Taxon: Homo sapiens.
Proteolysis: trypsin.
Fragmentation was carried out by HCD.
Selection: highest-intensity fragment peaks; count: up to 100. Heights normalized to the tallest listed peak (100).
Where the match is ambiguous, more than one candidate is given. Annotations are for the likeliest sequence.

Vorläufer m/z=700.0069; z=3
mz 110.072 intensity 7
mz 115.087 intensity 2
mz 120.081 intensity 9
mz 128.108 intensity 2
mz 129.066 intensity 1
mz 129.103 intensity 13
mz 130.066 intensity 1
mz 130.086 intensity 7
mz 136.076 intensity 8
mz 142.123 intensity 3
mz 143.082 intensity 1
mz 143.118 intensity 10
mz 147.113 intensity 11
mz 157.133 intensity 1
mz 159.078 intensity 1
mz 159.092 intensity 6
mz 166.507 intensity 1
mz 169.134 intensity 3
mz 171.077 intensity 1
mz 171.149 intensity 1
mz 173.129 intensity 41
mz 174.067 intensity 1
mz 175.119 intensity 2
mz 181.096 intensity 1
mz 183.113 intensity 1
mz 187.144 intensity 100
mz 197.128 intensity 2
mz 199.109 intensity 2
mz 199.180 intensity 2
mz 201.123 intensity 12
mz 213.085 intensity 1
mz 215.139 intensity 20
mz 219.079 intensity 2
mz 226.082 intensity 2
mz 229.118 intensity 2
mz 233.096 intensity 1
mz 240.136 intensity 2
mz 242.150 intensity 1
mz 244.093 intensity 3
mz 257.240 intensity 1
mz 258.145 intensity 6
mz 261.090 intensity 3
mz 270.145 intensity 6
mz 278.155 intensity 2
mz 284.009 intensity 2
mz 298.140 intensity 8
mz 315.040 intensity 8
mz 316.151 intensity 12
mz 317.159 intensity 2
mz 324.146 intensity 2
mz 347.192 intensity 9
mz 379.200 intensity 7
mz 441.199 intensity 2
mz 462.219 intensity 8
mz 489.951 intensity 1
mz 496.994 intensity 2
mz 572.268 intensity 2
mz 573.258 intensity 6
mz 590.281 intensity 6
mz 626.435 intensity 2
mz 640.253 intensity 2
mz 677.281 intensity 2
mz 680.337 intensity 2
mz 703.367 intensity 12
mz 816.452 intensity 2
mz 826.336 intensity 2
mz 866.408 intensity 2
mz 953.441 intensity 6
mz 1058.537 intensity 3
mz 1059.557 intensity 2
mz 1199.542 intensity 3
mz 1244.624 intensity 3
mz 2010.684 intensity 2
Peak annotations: 147.11 = y1, 347.19 = y3, 462.22 = y4, 590.28 = y5, 703.37 = y6, 816.45 = y7, 1058.54 = y9, 1244.62 = y10, 215.14 = b2, 129.10 = y1-H2O, 130.09 = y1-NH3, 258.15 = y2-H2O, 130.07 = y2-NH3 2+, 572.27 = y5-H2O, 573.26 = y5-NH3, 197.13 = b2-H2O, 187.14 = a2, 226.08 = internal-EN-H2O, 233.10 = internal-ME-CO, 242.15 = internal-QL, 244.09 = internal-EN, 261.09 = internal-ME, 324.15 = internal-HW, 110.07 = Imm-H, 159.09 = Imm-W
Rank 1: TLMENQHWNQLIQDAQ(+0.98)K
Chance of being right: 99%
Elemental formula: C90H140N26O30S
Monoisotopic mass: 2096.9949 Da
Precursor mass error: +1.9 ppm
Cleavages seen: 9 of 16
Protein: Probable helicase senataxin (SETX, Q7Z333)
Measured neutral mass: 2096.999 Da